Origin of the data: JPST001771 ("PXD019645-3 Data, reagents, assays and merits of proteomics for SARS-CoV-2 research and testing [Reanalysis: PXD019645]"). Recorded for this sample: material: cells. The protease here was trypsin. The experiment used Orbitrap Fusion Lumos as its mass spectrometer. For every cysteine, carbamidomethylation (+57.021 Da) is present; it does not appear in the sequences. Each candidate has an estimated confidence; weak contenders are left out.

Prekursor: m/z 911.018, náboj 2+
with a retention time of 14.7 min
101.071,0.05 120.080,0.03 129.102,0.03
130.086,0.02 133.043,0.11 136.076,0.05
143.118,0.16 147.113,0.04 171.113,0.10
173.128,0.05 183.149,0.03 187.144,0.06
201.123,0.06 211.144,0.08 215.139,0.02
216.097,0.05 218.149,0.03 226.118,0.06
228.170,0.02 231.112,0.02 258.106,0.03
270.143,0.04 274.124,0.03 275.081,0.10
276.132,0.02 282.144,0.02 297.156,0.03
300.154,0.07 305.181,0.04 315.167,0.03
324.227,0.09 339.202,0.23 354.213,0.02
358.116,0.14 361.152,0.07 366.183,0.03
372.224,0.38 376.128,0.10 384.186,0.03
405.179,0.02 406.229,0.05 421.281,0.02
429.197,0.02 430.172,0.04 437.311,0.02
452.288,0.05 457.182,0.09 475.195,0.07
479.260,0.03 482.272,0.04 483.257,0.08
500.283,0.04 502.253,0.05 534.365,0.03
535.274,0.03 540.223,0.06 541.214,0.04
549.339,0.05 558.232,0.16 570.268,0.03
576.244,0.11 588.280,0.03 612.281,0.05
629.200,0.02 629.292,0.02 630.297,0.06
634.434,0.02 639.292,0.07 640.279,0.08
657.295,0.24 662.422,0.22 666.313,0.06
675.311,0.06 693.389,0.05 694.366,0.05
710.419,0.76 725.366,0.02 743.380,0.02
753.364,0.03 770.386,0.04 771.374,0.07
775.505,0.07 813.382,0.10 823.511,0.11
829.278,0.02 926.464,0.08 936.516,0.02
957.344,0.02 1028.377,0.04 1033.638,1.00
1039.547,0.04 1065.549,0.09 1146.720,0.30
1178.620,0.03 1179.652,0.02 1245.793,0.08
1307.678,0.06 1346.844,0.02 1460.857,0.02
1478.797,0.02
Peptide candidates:
- SLCNTVIPIIPLQPQK [near certain]
Modifications: only the fixed ones; Molecular formula: C82H141N21O23S; Monoisotopic mass: 1820.0230 Da; Explained intensity: 70%; Backbone bonds with an ion: 11 of 15; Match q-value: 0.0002; Observed mass: 1820.021 Da; Stretches of unproven order: S1-L2, P8-I9, P11-L12, P14-Q15
Interpreted peaks:
101.071	immonium Q
129.102	y1-18
130.086	y1-17
133.043	immonium C(cam)
147.113	y1
173.128	a2
183.149	internal IP-28
201.123	b2
211.144	internal IP
216.097	internal NT
226.118	internal QP
274.124	internal LC
275.081	internal CN
297.156	internal NTV-18
315.167	internal NTV
324.227	internal IPI
339.202	internal PLQ
354.213	y3-18
358.116	internal CNT-18
361.152	b3
372.224	y3
376.128	internal CNT
421.281	internal PIIP
437.311	internal IPII
452.288	internal IPLQ
457.182	b4-18
475.195	b4
482.272	y4-18
483.257	y4-17
500.283	y4
534.365	internal PIIPL
558.232	b5-18
576.244	b5
657.295	b6-18
662.422	internal PIIPLQ
675.311	b6
693.389	y6-17
710.419	y6
770.386	b7-18
771.374	b7-17
823.511	y7
1033.638	y9
1146.720	y10
1245.793	y11
1346.844	y12